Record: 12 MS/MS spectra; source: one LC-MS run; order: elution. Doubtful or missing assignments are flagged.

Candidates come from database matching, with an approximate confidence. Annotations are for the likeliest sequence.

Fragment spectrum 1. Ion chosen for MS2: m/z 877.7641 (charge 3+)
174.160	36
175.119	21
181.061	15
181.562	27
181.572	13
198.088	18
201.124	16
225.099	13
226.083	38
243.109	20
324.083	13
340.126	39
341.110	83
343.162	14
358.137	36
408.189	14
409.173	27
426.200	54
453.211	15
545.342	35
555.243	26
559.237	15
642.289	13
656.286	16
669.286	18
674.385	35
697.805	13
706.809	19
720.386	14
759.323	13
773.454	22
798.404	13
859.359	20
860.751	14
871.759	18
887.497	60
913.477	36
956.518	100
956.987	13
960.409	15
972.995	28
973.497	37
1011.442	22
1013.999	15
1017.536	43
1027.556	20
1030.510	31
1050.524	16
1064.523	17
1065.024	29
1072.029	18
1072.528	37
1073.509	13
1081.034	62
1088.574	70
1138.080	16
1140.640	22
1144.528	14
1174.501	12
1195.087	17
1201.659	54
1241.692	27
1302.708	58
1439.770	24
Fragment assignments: none made
Matches: unidentified
Precursor neutral mass: 2630.270 Da

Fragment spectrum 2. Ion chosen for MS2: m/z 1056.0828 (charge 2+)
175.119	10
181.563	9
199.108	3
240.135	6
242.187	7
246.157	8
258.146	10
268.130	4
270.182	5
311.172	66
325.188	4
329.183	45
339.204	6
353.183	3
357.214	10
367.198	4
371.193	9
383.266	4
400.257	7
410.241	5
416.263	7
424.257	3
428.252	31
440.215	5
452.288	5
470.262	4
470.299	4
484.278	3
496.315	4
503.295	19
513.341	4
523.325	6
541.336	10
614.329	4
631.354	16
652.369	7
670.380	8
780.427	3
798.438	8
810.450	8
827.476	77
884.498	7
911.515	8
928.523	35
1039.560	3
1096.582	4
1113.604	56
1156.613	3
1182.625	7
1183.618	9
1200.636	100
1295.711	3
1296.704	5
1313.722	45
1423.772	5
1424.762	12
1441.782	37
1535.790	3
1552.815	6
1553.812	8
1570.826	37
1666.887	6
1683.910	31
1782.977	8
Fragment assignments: 175.119: y1 | 199.108: int. TP | 240.135: int. SK[Acetyl]-18 | 242.187: int. K[Acetyl]V-28 | 246.157: y2 | 258.146: int. SK[Acetyl] | 270.182: int. K[Acetyl]V | 311.172: b3-18 | 325.188: int. PVQ | 329.183: b3 | 339.204: int. SK[Acetyl]V-18 | 353.183: int. LEQ-18 | 357.214: int. SK[Acetyl]V | 371.193: int. LEQ | 383.266: int. K[Acetyl]VL | 400.257: a4 | 410.241: b4-18 | 416.263: y3 | 428.252: b4 | 470.262: int. VLEQ | 470.299: int. SK[Acetyl]VL | 484.278: int. LEQL | 503.295: y4 | 513.341: a5 | 523.325: b5-18 | 541.336: b5 | 614.329: y5-17 | 631.354: y5 | 652.369: b6-18 | 670.380: b6 | 780.427: b7-18 | 798.438: b7 | 810.450: y7-17 | 827.476: y7 | 911.515: b8 | 928.523: y8 | 1039.560: y9-17 | 1096.582: y10-17 | 1113.604: y10 | 1182.625: y11-18 | 1200.636: y11 | 1295.711: y12-18 | 1296.704: y12-17 | 1313.722: y12 | 1423.772: y13-18 | 1424.762: y13-17 | 1441.782: y13 | 1552.815: y14-18 | 1553.812: y14-18 iso1 | 1570.826: y14 | 1666.887: y15-17 | 1683.910: y15 | 1782.977: y16
Matches:
1. ASK[Acetyl]VLEQLSGQTPVQSK[Acetyl]AR (prob. 0.90)
Matched intensity: 94%
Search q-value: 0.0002
Precursor neutral mass: 2110.151 Da
Order taken from the database: A1-K3, G10-Q11, P13-V14

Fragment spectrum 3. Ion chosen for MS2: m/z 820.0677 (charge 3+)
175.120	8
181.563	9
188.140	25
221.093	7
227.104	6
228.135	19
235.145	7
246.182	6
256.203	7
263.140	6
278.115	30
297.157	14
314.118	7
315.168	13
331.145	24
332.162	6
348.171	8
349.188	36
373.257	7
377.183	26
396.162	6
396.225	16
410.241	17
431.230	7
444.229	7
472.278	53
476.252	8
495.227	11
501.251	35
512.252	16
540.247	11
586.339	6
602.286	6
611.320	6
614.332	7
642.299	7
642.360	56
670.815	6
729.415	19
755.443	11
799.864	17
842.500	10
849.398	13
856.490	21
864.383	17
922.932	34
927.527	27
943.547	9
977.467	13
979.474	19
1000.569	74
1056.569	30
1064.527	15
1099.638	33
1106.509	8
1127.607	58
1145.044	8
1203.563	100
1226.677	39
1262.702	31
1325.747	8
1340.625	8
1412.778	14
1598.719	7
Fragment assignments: 175.120: y1 | 314.118: b2-17 | 331.145: b2 | 396.162: int. GNSH | 444.229: int. C[Carbamidomethyl]K[Acetyl]I | 501.251: b3 | 586.339: a4 | 602.286: y10^2 | 614.332: b4 | 670.815: y11^2 | 799.864: y14^2 | 849.398: y15^2 | 864.383: y7 | 922.932: y16^2 | 977.467: y8 | 979.474: y17^2 | 1064.527: y18^2 | 1106.509: y9 | 1203.563: y10 | 1340.625: y11 | 1598.719: y14
Matches:
1. K[Acetyl]C[Carbamidomethyl]K[Acetyl]IFVGNSHPELGNMVC[Carbamidomethyl]QR (prob. 0.90)
Matched intensity: 30%
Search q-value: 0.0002
Protein match: Ribose-phosphate pyrophosphokinase 1 (PRS1, P32895)
Precursor neutral mass: 2457.181 Da
Order taken from the database: K1-C2, G7-S9, G14-Q19

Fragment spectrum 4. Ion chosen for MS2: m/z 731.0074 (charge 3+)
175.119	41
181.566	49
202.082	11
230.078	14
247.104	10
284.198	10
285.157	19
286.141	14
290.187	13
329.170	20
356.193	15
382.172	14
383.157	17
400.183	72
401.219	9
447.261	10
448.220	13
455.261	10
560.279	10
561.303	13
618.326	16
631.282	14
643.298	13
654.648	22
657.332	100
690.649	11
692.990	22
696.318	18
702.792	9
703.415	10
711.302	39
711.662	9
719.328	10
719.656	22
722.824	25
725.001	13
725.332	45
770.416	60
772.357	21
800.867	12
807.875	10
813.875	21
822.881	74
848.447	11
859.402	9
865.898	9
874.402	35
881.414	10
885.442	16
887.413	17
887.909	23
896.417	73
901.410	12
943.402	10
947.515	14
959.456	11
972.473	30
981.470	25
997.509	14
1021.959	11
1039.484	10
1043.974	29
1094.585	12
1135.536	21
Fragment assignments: 175.119: y1 | 202.082: a2 | 230.078: b2 | 329.170: y5^2 | 560.279: y4 | 654.648: y16^3 | 657.332: y5 | 692.990: y17^3 | 702.792: b12-17^2 | 711.302: b12^2 | 725.001: precursor-18^3 | 725.332: precursor-17^3 | 770.416: y6 | 885.442: y7 | 943.402: b8 | 972.473: y8 | 981.470: y16^2 | 1135.536: y9
Matches:
1. NDKFT[Phospho]VSAIYSDLPQQER (prob. 0.60)
2. NDKFTVS[Phospho]AIYSDLPQQER (prob. 0.35)
The fragments leave the site open.
Protein match: ATP-dependent RNA helicase eIF4A (TIF1, P10081)
Precursor neutral mass: 2190.000 Da

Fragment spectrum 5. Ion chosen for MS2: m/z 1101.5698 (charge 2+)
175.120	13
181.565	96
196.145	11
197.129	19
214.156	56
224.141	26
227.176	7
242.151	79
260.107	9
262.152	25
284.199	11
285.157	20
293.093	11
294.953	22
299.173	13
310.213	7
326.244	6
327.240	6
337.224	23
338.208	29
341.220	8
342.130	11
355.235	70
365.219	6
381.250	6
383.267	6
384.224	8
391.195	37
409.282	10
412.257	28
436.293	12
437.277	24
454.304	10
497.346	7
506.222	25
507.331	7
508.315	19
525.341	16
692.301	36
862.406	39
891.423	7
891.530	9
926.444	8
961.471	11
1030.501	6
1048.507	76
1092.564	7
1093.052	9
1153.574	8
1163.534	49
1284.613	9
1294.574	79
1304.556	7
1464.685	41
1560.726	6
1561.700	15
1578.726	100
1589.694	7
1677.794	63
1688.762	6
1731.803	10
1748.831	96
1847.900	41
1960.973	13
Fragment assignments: 175.120: y1 | 214.156: a2 | 224.141: b2-18 | 227.176: int. LI | 242.151: b2 | 262.152: y2 | 284.199: int. IVA | 285.157: int. NK[Acetyl] | 326.244: int. LIV | 327.240: a3 | 337.224: b3-18 | 338.208: b3-17 | 355.235: b3 | 383.267: int. IVAV | 384.224: int. VNK[Acetyl] | 391.195: y3 | 436.293: b4-18 | 437.277: b4-17 | 454.304: b4 | 497.346: a5 | 506.222: y4 | 507.331: b5-18 | 508.315: b5-17 | 525.341: b5 | 692.301: y5 | 862.406: y6 | 891.530: b8-17 | 961.471: y7 | 1030.501: y8-18 | 1048.507: y8 | 1092.564: precursor-18^2 | 1093.052: precursor-17^2 | 1163.534: y9 | 1294.574: y10 | 1464.685: y11 | 1560.726: y12-18 | 1561.700: y12-17 | 1578.726: y12 | 1677.794: y13 | 1731.803: y14-17 | 1748.831: y14 | 1847.900: y15 | 1960.973: y16
Matches:
1. QLIVAVNK[Acetyl]MDSVK[Acetyl]WDESR (prob. 0.90)
Matched intensity: 80%
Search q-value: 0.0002
Protein match: Elongation factor 1-alpha (TEF1, P02994)
Precursor neutral mass: 2201.125 Da
Order taken from the database: Q1-L2

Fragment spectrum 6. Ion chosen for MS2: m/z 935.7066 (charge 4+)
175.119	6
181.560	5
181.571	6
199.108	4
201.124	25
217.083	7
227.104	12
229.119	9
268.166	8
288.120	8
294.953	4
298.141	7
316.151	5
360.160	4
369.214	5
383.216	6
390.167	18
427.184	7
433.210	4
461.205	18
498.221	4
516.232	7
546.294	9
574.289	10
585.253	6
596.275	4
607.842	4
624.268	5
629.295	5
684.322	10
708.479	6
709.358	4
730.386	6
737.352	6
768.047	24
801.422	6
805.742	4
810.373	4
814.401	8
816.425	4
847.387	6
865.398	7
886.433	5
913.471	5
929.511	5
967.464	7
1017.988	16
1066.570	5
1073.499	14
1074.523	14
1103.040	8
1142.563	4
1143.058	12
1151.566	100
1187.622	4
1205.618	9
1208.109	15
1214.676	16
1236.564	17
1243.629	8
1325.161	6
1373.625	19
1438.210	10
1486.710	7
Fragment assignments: 175.119: y1 | 199.108: int. PE-28 | 201.124: a2 | 217.083: int. SE | 227.104: int. PE | 229.119: b2 | 268.166: int. PK[Acetyl] | 288.120: int. SEA | 298.141: b3-18 | 316.151: b3 | 369.214: int. PK[Acetyl]T | 383.216: y3 | 390.167: int. YPE | 427.184: b4-18 | 461.205: int. PEYA | 498.221: b5-18 | 516.232: b5 | 574.289: int. PEYAL | 585.253: b6-18 | 684.322: b7-18 | 768.047: y18^3 | 805.742: y19^3 | 814.401: y7 | 816.425: int. PK[Acetyl]TYNK[Acetyl] | 847.387: b8-18 | 865.398: b8 | 913.471: y8 | 967.464: y15^2 | 1017.988: y16^2 | 1073.499: y9 | 1103.040: y17^2 | 1142.563: y18-18^2 | 1143.058: y18-17^2 | 1151.566: y18^2 | 1208.109: y19^2 | 1236.564: y10 | 1243.629: y20^2 | 1325.161: y21^2 | 1373.625: y11 | 1438.210: y23^2 | 1486.710: y12
Matches:
1. DLSEASVYPEYALPK[Acetyl]TYNK[Acetyl]LHYC[Carbamidomethyl]VSC[Carbamidomethyl]AIHAR (prob. 0.90)
Matched intensity: 78%
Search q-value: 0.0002
Precursor neutral mass: 3738.797 Da
Order taken from the database: D1-L2, E4-A5, S6-Y8, P9-E10, Y17-K19, S25-I28, H29-A30

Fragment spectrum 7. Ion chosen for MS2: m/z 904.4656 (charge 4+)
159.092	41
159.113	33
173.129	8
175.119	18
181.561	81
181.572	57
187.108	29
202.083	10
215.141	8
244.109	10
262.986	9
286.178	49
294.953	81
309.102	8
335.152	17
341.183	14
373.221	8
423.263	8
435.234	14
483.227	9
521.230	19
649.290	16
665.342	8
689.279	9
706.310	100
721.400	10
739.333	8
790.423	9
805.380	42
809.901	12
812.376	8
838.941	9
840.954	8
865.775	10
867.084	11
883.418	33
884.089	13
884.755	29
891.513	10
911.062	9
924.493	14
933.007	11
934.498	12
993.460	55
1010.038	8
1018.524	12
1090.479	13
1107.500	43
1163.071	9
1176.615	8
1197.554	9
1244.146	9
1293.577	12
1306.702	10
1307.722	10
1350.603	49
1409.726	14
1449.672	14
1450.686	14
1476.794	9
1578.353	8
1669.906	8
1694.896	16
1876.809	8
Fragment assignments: 159.092: imm. W | 159.113: a2 | 175.119: y1 | 187.108: b2 | 202.083: int. NS | 215.141: int. TI | 244.109: int. GW | 286.178: b3 | 335.152: y2 | 521.230: y3 | 649.290: y4 | 689.279: y5-17 | 706.310: y5 | 805.380: y6 | 838.941: b15-18^2 | 924.493: b16-17^2 | 933.007: b16^2 | 993.460: y8 | 1018.524: b18-17^2 | 1090.479: y9-17 | 1107.500: y9 | 1176.615: y30^3 | 1293.577: y10 | 1350.603: y11 | 1449.672: y12 | 1450.686: y12 iso1 | 1694.896: b15
Matches:
1. SVVLC[Carbamidomethyl]NSTIK[Acetyl]NHSLVK[Acetyl]STIVGWNSTVGQWC[Carbamidomethyl]R (prob. 0.80)
Precursor neutral mass: 3613.833 Da

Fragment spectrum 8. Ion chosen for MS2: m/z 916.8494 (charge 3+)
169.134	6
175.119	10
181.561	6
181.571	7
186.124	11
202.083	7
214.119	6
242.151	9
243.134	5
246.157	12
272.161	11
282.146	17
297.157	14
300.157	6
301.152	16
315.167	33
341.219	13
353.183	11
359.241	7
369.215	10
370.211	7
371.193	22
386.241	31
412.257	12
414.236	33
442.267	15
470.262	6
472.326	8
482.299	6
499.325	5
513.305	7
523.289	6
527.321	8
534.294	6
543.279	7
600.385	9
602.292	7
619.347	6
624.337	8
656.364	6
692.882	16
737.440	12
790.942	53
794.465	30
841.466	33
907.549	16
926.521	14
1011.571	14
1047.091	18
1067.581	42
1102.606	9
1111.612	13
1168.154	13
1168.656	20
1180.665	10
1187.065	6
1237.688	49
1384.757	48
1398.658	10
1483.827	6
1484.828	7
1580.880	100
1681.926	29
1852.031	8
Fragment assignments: 175.119: y1 | 186.124: int. NV-28 | 202.083: int. SN | 214.119: int. NV | 242.151: int. AK[Acetyl] | 243.134: int. LE | 246.157: y2 | 272.161: int. K[Acetyl]T | 297.157: b3-18 | 301.152: int. SNV | 315.167: b3 | 341.219: int. K[Acetyl]K[Acetyl] | 353.183: int. EAK[Acetyl]-18 | 359.241: y3 | 369.215: int. K[Acetyl]TP | 371.193: int. EAK[Acetyl] | 386.241: a4 | 412.257: int. AK[Acetyl]K[Acetyl] | 414.236: b4 | 442.267: int. K[Acetyl]K[Acetyl]T | 472.326: y4 | 499.325: a5 | 513.305: int. AK[Acetyl]K[Acetyl]T | 527.321: b5 | 534.294: y9^2 | 600.385: y5 | 619.347: y11^2 | 656.364: b6 | 692.882: y12^2 | 737.440: y6 | 790.942: y14^2 | 794.465: y7 | 907.549: y8 | 926.521: y16^2 | 1011.571: y17^2 | 1047.091: y18^2 | 1067.581: y9 | 1102.606: y19-18^2 | 1111.612: y19^2 | 1168.154: y20^2 | 1168.656: b10 | 1180.665: y10 | 1237.688: y11 | 1384.757: y12 | 1483.827: y13 | 1484.828: y13 iso1 | 1580.880: y14 | 1852.031: y16
Matches:
1. LSNVLEAK[Acetyl]K[Acetyl]TPVFGIC[Carbamidomethyl]LGHQLIAR (prob. 0.90)
Matched intensity: 84%
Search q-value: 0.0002
Protein match: Multifunctional protein URA2 (URA2, P07259)
Precursor neutral mass: 2747.526 Da
Order taken from the database: L1-N3, K9-T10

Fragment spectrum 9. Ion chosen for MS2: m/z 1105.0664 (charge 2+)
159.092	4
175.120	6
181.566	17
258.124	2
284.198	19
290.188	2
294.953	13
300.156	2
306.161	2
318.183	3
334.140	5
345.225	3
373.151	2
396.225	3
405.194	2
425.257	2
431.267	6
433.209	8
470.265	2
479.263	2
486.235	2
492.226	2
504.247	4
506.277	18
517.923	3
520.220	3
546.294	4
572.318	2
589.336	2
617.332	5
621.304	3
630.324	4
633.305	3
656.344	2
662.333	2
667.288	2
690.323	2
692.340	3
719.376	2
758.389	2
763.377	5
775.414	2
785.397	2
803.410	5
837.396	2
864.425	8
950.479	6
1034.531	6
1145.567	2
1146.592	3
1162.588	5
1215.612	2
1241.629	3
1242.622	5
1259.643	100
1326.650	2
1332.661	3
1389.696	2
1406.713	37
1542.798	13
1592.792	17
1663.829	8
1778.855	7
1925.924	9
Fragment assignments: 159.092: imm. W | 175.120: y1 | 258.124: int. AW | 284.198: b2 | 290.188: int. K[Acetyl]F-28 | 306.161: y2 | 318.183: int. K[Acetyl]F | 334.140: int. FDA | 373.151: int. DAW | 396.225: int. PQK[Acetyl] | 405.194: int. AWF | 431.267: b3 | 433.209: int. K[Acetyl]FD | 504.247: int. K[Acetyl]FDA | 506.277: y4 | 520.220: int. FDAW | 546.294: b4 | 589.336: a5 | 617.332: b5 | 621.304: y5 | 630.324: y11^2 | 692.340: y6 | 763.377: y7 | 775.414: a6 | 785.397: b6-18 | 803.410: b6 | 864.425: y8 | 950.479: b7 | 1034.531: y9 | 1145.567: y10-17 | 1162.588: y10 | 1241.629: y11-18 | 1242.622: y11-17 | 1259.643: y11 | 1389.696: y12-17 | 1406.713: y12 | 1592.792: y13 | 1663.829: y14 | 1778.855: y15 | 1925.924: y16
Matches:
1. LK[Acetyl]FDAWFPQK[Acetyl]TAADTVMR (prob. 0.90)
Matched intensity: 79%
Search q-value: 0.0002
Protein match: Asparagine synthetase [glutamine-hydrolyzing] 2 (ASN2, P49090)
Precursor neutral mass: 2208.118 Da
Order taken from the database: L1-K2, T15-V16

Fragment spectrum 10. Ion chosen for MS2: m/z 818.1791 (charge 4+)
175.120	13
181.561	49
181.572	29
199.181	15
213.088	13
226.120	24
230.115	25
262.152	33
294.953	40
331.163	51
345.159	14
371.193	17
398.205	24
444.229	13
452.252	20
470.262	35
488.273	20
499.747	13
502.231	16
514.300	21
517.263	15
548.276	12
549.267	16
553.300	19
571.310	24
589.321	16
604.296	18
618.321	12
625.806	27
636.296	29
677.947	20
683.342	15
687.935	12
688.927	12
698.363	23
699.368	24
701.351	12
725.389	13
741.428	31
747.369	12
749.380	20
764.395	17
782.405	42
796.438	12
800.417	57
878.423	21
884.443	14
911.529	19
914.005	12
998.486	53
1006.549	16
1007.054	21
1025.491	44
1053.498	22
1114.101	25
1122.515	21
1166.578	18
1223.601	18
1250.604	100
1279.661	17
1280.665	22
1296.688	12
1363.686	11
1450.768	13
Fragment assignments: 175.120: y1 | 262.152: y2 | 345.159: int. C[Carbamidomethyl]IA | 444.229: int. IK[Acetyl]C[Carbamidomethyl] | 499.747: b7^2 | 502.231: int. PQFE | 548.276: b8^2 | 549.267: y5 | 625.806: y11^2 | 636.296: y6 | 698.363: b5 | 725.389: b11^2 | 749.380: y7 | 878.423: y8 | 884.443: b6 | 998.486: b7 | 1025.491: y9 | 1114.101: b18-18^2 | 1166.578: b9 | 1250.604: y11 | 1279.661: b10 | 1280.665: b10 iso1 | 1363.686: y12
Matches:
1. HVK[Acetyl]YQWNPAIK[Acetyl]C[Carbamidomethyl]IAIIPQFELSTADSR (prob. 0.90)
Matched intensity: 39%
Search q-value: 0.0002
Protein match: Homoserine kinase (THR1, P17423)
Precursor neutral mass: 3268.687 Da
Order taken from the database: H1-Q5, C12-I15, P17-Q18, T23-D25

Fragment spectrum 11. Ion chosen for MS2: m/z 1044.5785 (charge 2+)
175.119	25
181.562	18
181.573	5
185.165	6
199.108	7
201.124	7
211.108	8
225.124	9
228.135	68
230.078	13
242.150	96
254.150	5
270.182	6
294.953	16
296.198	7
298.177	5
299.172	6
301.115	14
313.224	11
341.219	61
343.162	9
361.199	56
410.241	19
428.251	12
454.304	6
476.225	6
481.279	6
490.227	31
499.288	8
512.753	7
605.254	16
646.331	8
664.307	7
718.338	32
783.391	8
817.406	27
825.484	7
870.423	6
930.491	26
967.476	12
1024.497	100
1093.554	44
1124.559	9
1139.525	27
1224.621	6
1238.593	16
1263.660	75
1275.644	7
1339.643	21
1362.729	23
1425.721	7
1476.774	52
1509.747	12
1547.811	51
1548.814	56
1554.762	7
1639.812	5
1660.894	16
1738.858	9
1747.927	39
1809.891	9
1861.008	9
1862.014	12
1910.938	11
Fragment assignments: 175.119: y1 | 201.124: int. IS | 211.108: b2-17 | 228.135: b2 | 270.182: int. VK[Acetyl] | 299.172: int. LAN | 313.224: a3 | 341.219: b3 | 410.241: b4-18 | 428.251: b4 | 490.227: y4 | 605.254: y5 | 718.338: y6 | 817.406: y7 | 825.484: b8 | 930.491: y8 | 1093.554: y9 | 1263.660: y10 | 1362.729: y11 | 1476.774: y12 | 1547.811: y13 | 1548.814: y13 iso1 | 1660.894: y14 | 1747.927: y15 | 1861.008: y16 | 1862.014: y16 iso1
Matches:
1. GK[Acetyl]ISLANVK[Acetyl]YLVLDEADR (prob. 0.90)
Matched intensity: 56%
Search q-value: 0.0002
Protein match: ATP-dependent RNA helicase DED1 (DED1, P06634)
Precursor neutral mass: 2087.142 Da
Order taken from the database: G1-K2, E15-D17

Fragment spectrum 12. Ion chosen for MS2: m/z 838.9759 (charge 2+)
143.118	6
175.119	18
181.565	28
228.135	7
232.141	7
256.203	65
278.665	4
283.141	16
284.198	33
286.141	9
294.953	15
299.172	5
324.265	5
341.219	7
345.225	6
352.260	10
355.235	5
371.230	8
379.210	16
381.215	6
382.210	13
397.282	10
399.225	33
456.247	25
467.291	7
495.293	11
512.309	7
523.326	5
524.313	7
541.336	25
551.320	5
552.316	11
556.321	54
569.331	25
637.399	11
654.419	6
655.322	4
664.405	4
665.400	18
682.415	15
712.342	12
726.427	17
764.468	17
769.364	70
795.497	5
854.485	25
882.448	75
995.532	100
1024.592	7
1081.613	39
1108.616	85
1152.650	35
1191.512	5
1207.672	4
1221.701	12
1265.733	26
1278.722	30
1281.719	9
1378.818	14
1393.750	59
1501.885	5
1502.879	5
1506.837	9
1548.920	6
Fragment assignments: 143.118: a1 | 175.119: y1 | 228.135: int. LGG | 256.203: a2 | 284.198: b2 | 286.141: int. LDG | 341.219: int. ILGG | 371.230: a3 | 379.210: y3 | 381.215: b3-18 | 397.282: int. GLII | 399.225: b3 | 456.247: b4 | 541.336: a5 | 551.320: b5-18 | 569.331: b5 | 654.419: a6 | 655.322: y5 | 664.405: b6-18 | 682.415: b6 | 712.342: y6 | 769.364: y7 | 795.497: b7 | 882.448: y8 | 995.532: y9 | 1108.616: y10 | 1221.701: y11 | 1278.722: y12 | 1281.719: b12-17 | 1393.750: y13 | 1506.837: y14
Matches:
1. K[Acetyl]LDGLIILGGFEGFR (prob. 0.99)
Matched intensity: 64%
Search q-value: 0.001
Protein match: ATP-dependent 6-phosphofructokinase subunit alpha (PFK1, P16861)
Precursor neutral mass: 1675.937 Da
Order taken from the database: F11-E12, G13-F14

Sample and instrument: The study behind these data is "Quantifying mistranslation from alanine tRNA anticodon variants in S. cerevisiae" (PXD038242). Biological source: Saccharomyces cerevisiae. Conditions of this sample: material: cells; medium: medium lacking leucine and uracil. Proteins were cut into peptides with trypsin. The instrument in this experiment was Orbitrap Eclipse; ions were fragmented by HCD.